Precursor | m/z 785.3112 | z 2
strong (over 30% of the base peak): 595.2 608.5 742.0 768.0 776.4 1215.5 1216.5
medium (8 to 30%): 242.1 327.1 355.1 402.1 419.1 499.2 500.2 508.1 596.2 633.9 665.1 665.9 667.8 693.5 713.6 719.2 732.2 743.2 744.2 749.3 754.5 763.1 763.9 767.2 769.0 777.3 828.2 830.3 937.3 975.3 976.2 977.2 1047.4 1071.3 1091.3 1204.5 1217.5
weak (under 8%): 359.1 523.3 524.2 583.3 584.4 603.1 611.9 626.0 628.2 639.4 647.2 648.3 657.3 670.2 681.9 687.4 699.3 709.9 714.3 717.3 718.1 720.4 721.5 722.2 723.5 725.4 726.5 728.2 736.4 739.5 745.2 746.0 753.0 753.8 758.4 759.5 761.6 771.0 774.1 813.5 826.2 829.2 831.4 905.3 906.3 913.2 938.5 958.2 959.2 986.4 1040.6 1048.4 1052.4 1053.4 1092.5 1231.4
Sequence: (-17.03)-QYENM(+15.99)YFSWM(+15.99)R
ID confidence: high
Modifications: cyclisation to pyroglutamate on the N-terminus, oxidation on M5 and oxidation on M10 | Molecular formula: C71H92N16O21S2 | Monoisotopic mass: 1568.6064 Da | Backbone bonds with an ion: 5 of 10 | Protein's organism: Escherichia coli | Order not fixed by the main ion series: Q1-N4, W9-R11
Identified fragments: 508.1: y3 +WM(+15.99)R; 595.2: y4 +S; 742.0: y5 +F; 905.3: y6 +Y; 1052.4: y7 +M(+15.99); 665.1: b5; 828.2: b6 +Y; 975.3: b7 +F; 647.2: b5-18; 958.2: b7-17; 1231.4: b9-17; 776.4: precursor-18^2; 596.2: y4 13C; 743.2: y5 13C; 829.2: b6 13C; 976.2: b7 13C

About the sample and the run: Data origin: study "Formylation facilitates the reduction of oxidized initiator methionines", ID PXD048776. organism=Escherichia coli. Recorded for this sample: method: C18 nanoLC, Orbitrap Fusion Lumos, positive mode, DDA CID. Cleaved with trypsin. How were the ions fragmented? By CID. Fragment tolerance: 0.5 m/z.